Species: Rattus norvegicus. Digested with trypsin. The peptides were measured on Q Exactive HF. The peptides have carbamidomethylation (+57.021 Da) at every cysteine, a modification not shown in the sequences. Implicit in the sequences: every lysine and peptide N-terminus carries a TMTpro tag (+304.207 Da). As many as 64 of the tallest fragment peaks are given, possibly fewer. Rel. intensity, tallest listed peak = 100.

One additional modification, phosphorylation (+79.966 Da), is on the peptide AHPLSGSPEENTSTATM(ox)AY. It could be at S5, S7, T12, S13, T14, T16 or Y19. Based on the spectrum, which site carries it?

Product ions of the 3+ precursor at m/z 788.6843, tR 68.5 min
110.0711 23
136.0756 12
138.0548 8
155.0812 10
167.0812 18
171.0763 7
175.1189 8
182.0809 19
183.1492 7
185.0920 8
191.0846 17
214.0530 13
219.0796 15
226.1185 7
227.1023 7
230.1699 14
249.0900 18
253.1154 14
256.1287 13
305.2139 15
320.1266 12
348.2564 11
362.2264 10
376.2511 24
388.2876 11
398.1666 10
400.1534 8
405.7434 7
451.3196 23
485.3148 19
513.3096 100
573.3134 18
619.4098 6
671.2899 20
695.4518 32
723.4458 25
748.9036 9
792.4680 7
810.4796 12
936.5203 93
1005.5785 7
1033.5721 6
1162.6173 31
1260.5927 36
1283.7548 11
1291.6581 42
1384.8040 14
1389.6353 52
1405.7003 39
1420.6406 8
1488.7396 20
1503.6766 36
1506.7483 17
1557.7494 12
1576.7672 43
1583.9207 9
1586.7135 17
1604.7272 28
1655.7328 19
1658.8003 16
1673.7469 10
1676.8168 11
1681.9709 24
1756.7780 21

Result: site S7, AHPLSGS(ph)PEENTSTATM(ox)AY. Agreement with b5++ at 405.7434 and b5 at 810.4796 is found for S7 but not for S5. For b9 at 1260.5927, b10 at 1389.6353 and b11 at 1503.6766, S7 gives a match and placement on T12 gives none. Agreement with b9 at 1260.5927, b10 at 1389.6353 and b11 at 1503.6766 is found for S7 but not for S13.

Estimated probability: 0.99
Assignments: 110.07 = immonium H, 136.08 = immonium Y, 182.08 = y1, 191.08 = int. M(ox)A-CO, 219.08 = int. M(ox)A, 227.10 = int. PE, 249.09 = int. TM(ox), 253.12 = y2, 305.21 = whole tag, 320.13 = int. ATM(ox), 348.26 = a1, 362.23 = b4++, 376.25 = b1, 400.15 = y3, 405.74 = b5++, 485.31 = a2, 513.31 = b2, 695.45 = a4, 723.45 = b4, 792.47 = b5-H2O, 810.48 = b5, 936.52 = b7-H3PO4, 1033.57 = b8-H3PO4, 1162.62 = b9-H3PO4, 1260.59 = b9, 1291.66 = b10-H3PO4, 1389.64 = b10, 1405.70 = b11-H3PO4, 1503.68 = b11, 1506.75 = b12-H3PO4, 1586.71 = b12-H2O, 1604.73 = b12, 1673.75 = b13-H2O